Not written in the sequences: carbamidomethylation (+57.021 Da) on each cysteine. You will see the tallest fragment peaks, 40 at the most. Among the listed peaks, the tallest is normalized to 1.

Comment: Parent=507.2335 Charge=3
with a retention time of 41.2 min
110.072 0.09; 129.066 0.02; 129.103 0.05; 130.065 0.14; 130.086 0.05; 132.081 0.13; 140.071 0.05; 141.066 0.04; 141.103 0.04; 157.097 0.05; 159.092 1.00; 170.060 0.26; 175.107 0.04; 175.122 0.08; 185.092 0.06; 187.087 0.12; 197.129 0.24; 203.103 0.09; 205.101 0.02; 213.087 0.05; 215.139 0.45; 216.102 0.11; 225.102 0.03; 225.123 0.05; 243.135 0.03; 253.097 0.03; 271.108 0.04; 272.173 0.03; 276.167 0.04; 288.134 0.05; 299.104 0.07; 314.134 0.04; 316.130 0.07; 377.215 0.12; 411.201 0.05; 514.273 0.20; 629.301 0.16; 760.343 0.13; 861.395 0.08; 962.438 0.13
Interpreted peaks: y1 at 175.122, y2 at 276.167, y3 at 377.215, y4 at 514.273, y5 at 629.301, y7 at 861.395, y8 at 962.438, b2 at 243.135, b2-H2O at 225.123, b3-H2O at 411.201, a2 at 215.139, precursor++ at 760.343, TT-CO internal at 175.107, TT-H2O internal at 185.092, TT internal at 203.103, WE-CO internal at 288.134, WE internal at 316.130, H immonium at 110.072, W immonium at 159.092
Top hit: ELWETTMDHTTR
Posterior probability: 99%
Modified residues: none; Chemical formula: C64H98N18O23S; Calculated monoisotopic mass: 1518.6773 Da; Bonds covered: 8 of 11; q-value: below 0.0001; Measured neutral mass: 1518.679 Da

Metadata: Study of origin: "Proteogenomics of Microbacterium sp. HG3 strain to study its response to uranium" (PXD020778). Sample organism: Microbacterium sp. Sample conditions: strain: HG3. The proteins underwent trypsin digestion. Instrument of acquisition: Q Exactive HF.